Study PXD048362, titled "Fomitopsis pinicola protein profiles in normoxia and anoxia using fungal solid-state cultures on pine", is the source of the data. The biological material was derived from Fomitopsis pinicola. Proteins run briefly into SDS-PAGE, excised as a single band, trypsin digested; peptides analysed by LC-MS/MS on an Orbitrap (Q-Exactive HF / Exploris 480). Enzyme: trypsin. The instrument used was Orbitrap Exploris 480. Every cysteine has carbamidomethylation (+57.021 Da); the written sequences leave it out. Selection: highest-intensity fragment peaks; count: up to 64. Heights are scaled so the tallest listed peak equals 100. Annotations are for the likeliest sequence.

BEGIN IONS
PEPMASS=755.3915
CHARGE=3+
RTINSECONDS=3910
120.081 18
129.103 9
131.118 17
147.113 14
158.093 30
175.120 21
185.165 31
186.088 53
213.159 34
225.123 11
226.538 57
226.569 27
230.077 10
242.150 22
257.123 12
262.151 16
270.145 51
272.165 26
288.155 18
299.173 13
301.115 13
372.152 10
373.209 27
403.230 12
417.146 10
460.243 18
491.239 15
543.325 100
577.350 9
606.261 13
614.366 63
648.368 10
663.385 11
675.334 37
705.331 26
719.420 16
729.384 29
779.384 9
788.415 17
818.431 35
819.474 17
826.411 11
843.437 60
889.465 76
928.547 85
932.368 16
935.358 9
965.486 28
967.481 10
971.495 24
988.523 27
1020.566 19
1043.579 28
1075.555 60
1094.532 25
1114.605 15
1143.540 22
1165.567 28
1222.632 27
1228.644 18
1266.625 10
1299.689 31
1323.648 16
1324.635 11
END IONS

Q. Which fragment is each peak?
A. 175.12 y1 +R | 262.15 y2 +S | 543.33 y5 +PAL | 272.17 y5²⁺ | 614.37 y6 +A | 729.38 y7 +D | 843.44 y8 +N | 971.50 y10 +GA | 1143.54 y12 +GD | 242.15 b2 +LQ | 299.17 b3 +G | 719.42 b7 | 1020.57 b10 +VAM | 158.09 y1-NH3 | 826.41 y8-NH3 | 225.12 b2-NH3 | 230.08 GDG internal | 301.12 AND internal | 372.15 ANDA internal

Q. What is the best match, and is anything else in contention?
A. LQGLGHLVAMTGDGANDAPALSR [strong, 90%]

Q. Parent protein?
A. Plasma membrane ATPase (DAEQUDRAFT_813697, A0A165MXM0, Daedalea quercina), residues 634 to 656; number of other genes with the same peptide: 3.

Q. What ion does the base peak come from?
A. m/z 543.325 corresponds to y5, i.e. the last 5 residues (PALSR), charge 1+.

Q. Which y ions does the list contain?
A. y1, y2, y5, y6, y7, y8, y10 and y12.